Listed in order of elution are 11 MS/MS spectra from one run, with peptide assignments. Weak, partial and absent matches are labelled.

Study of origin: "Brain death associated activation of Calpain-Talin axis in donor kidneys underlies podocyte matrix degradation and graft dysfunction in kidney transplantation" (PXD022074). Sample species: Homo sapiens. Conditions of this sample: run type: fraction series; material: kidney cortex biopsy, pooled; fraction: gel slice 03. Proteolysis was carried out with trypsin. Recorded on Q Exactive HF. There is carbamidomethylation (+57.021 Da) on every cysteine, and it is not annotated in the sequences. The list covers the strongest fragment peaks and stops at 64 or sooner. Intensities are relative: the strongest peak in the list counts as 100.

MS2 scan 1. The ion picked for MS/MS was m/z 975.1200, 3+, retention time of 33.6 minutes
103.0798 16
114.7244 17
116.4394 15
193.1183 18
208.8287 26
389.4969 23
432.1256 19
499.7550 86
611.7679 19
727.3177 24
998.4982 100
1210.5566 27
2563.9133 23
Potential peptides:
1. STAPDPGTTGTPDPGTTGTPDPGTTGTTHAR as its M+1 isotope | 0.60
2. something unlisted | 0.40
Ions assigned: [(499.76, "y10++"), (727.32, "b8"), (998.50, "y10")]

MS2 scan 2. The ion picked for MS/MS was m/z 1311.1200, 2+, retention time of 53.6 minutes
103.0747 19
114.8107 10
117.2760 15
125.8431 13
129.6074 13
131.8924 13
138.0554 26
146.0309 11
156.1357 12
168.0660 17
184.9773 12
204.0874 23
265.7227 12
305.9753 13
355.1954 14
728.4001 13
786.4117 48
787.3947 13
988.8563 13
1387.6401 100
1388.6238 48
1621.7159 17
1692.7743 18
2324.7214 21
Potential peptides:
1. ETGLQGTQLASFPDTCQPASLNER as its M+1 isotope | 0.55
2. something unlisted | 0.45
Ions assigned: [(786.41, "y7"), (1387.64, "y12"), (1621.72, "y14"), (1692.77, "y15")]

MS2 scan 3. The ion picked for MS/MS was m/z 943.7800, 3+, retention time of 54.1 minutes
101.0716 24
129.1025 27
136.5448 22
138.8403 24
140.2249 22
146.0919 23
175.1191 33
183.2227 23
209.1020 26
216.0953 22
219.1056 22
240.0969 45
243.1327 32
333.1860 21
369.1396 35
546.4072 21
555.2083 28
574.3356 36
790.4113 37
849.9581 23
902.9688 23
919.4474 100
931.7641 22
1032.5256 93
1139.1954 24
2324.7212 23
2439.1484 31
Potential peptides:
1. Q(deam)QEADIQNSKFSYEQLETDLQASR | 0.50
2. QQEADIQNSKFSYEQLETDLQASR as its M+1 isotope | 0.20
3. QQEADIQN(deam)SKFSYEQLETDLQASR | 0.10
4. something unlisted | 0.20
Deamidation and a 13C precursor both add about 1 Da.
Ions assigned, assuming the first: [(101.07, "Q immonium"), (175.12, "y1"), (240.10, "b2-H2O"), (243.13, "int. LE"), (333.19, "y3"), (369.14, "b3-H2O"), (555.21, "b5-H2O"), (574.34, "y5"), (790.41, "y7"), (919.45, "y8"), (1032.53, "y9")]

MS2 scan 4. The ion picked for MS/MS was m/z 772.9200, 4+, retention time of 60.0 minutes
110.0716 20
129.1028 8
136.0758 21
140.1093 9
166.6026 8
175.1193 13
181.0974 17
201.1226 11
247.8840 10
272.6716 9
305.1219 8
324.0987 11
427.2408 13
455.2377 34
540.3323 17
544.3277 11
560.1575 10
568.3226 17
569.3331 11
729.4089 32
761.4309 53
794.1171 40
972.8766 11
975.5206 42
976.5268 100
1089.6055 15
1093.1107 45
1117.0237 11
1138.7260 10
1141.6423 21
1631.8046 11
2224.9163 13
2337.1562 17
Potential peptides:
1. YCGVDLPPPGSTTSSKLQVLLLTDGVGRR as its M+2 isotope | 0.60
2. something unlisted | 0.40
Ions assigned: [(136.08, "Y immonium"), (175.12, "y1"), (272.67, "y5++"), (324.10, "b2"), (544.33, "y5"), (761.43, "y22+++"), (1093.11, "y21++"), (1141.64, "y22++")]

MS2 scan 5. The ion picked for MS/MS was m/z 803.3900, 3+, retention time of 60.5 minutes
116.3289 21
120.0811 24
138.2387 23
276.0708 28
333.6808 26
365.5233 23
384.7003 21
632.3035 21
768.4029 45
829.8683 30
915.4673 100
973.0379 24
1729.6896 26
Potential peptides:
1. EYSKAPEDSSGDLIFPSYFVR as its M+1 isotope | 0.60
2. something unlisted | 0.40
Ions assigned: [(120.08, "F immonium"), (384.70, "y6++"), (768.40, "y6"), (915.47, "y7")]

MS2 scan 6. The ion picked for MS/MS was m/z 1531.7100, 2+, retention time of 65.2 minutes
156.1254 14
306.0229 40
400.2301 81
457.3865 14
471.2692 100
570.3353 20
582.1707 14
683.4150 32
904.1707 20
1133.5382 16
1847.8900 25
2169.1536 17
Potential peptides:
1. GSFTSPGYPGTYPN(deam)NTYCEWVLVAPAGR | 0.30
2. GSFTSPGYPGTYPNN(deam)TYCEWVLVAPAGR | 0.30
3. something unlisted | 0.40
Ions assigned, assuming the first: [(400.23, "y4"), (471.27, "y5"), (570.34, "y6"), (683.42, "y7"), (1133.54, "y20++"), (1847.89, "y16")]

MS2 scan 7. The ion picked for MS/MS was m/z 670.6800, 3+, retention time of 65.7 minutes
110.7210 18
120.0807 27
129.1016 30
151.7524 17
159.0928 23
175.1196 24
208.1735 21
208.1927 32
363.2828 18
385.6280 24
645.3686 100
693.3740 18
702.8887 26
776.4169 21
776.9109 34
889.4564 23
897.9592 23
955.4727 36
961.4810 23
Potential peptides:
1. VDNEFDQRLLNTFLER as its M+1 isotope | 0.90
Explained intensity: 48%; Bonds covered: 6 of 15
Ions assigned: [(120.08, "F immonium"), (175.12, "y1"), (645.37, "y10++"), (702.89, "y11++"), (776.42, "y12++"), (897.96, "y14++"), (955.47, "y15++")]

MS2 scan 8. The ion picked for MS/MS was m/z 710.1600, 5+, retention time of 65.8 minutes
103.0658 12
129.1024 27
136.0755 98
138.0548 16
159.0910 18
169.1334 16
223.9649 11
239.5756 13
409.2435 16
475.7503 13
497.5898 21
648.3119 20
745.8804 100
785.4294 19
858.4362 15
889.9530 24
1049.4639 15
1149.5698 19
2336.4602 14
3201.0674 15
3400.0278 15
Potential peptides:
1. AM(ox)SRPILYSNWLSKDYIPVDQEELRDYVK as its M+2 isotope | 0.45
2. AMSRP(ox)ILYSNWLSKDYIPVDQEELRDYVK as its M+2 isotope | 0.15
3. something unlisted | 0.40
The fragments leave the site open.
Ions assigned, assuming the first: [(129.10, "y1-H2O"), (136.08, "Y immonium"), (159.09, "W immonium"), (409.24, "y3"), (497.59, "y12+++"), (745.88, "y12++"), (785.43, "b7"), (889.95, "b15++"), (1149.57, "b10")]

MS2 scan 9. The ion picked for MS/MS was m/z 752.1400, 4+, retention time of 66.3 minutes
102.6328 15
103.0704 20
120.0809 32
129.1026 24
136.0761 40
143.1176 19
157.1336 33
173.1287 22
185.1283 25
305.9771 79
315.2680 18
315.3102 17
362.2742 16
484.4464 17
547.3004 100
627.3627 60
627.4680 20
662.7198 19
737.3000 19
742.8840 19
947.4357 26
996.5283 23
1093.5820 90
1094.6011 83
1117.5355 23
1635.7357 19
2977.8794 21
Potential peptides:
1. DGGYEKSPLLGIFYGSNLPPTIISHSNK as its M+1 isotope | 0.45
2. DGGYEKSPLLGIFYGSN(deam)LPPTIISHSNK | 0.15
3. something unlisted | 0.40
Deamidation and a 13C precursor both add about 1 Da.
Ions assigned, assuming the first: [(120.08, "F immonium"), (136.08, "Y immonium"), (547.30, "y10++"), (737.30, "b7"), (947.44, "b9"), (996.53, "y9"), (1093.58, "y10"), (1117.54, "b11")]

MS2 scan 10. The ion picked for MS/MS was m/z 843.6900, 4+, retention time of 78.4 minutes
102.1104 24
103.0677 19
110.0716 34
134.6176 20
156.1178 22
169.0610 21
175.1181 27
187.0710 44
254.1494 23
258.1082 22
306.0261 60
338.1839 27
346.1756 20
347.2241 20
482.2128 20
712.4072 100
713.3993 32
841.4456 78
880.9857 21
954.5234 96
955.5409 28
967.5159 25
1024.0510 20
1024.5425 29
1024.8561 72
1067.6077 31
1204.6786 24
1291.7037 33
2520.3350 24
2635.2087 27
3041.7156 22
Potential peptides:
1. EGISQEALHTQMLTAVQ(deam)EISHLIEPLANAAR | 0.40
2. EGISQEALHTQMLTAVQEISHLIEPLANAAR as its M+1 isotope | 0.25
3. something unlisted | 0.35
Deamidation and a 13C precursor both add about 1 Da.
Ions assigned, assuming the first: [(110.07, "H immonium"), (169.06, "b2-H2O"), (175.12, "y1"), (187.07, "b2"), (258.11, "int. QE"), (346.18, "int. MLT"), (712.41, "y7"), (841.45, "y8"), (954.52, "y9"), (967.52, "y18++"), (1024.05, "y19++"), (1024.86, "y28+++"), (1067.61, "y10"), (1204.68, "y11"), (1291.70, "y12")]

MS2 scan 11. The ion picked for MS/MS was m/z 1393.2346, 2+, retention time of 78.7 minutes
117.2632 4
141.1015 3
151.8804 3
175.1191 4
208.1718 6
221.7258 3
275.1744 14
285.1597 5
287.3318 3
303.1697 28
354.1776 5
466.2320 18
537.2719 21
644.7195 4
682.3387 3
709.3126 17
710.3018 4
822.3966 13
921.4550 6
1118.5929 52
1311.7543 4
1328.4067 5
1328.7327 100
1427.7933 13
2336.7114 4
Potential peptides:
1. (ac)-LFYAPAAGGPEELVPIPGNTNYAILR | 0.35
2. something unlisted | 0.65
Ions assigned: [(175.12, "y1"), (275.17, "a2"), (285.16, "b2-H2O"), (303.17, "b2"), (354.18, "int. PAAGG"), (466.23, "b3"), (537.27, "b4"), (1118.59, "y10"), (1328.73, "y12"), (1427.79, "y13")]